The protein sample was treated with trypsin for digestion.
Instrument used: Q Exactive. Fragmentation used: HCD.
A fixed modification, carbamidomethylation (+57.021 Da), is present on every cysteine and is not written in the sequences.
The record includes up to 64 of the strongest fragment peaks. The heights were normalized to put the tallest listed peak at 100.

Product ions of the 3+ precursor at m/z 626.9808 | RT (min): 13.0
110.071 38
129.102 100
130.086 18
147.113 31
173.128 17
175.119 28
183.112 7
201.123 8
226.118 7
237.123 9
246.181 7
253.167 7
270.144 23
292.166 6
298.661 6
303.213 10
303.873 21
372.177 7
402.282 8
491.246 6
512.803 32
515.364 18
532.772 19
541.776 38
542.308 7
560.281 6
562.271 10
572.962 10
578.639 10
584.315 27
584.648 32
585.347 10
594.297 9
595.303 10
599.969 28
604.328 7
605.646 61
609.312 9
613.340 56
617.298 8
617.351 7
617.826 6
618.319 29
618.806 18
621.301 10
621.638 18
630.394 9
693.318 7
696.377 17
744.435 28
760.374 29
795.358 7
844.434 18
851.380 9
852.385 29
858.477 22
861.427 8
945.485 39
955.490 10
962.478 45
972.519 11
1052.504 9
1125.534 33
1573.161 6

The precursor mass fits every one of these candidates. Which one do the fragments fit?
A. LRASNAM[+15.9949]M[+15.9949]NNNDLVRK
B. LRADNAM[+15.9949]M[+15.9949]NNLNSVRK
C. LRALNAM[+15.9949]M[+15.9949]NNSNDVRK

A = LRASNAM[+15.9949]M[+15.9949]NNNDLVRK. How many b and y ions does each candidate match? 12 for A, 3 for B and 3 for C.

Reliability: secure
Peak assignments: 129.10 -> y1-H2O, 130.09 -> y1-NH3, 147.11 -> y1, 253.17 -> b2-NH3, 298.66 -> b6-NH3++, 303.21 -> y2, 372.18 -> b7-NH3++, 402.28 -> y3, 515.36 -> y4, 542.31 -> b5, 560.28 -> y9++, 585.35 -> a6, 605.65 -> precursor-CH4SO+++, 613.34 -> b6, 621.30 -> precursor-NH3+++, 621.64 -> precursor-NH3+++ 13C, 630.39 -> y5, 696.38 -> b7-CH4SO, 744.44 -> y6, 760.37 -> b7, 858.48 -> y7, 955.49 -> y8-NH3, 972.52 -> y8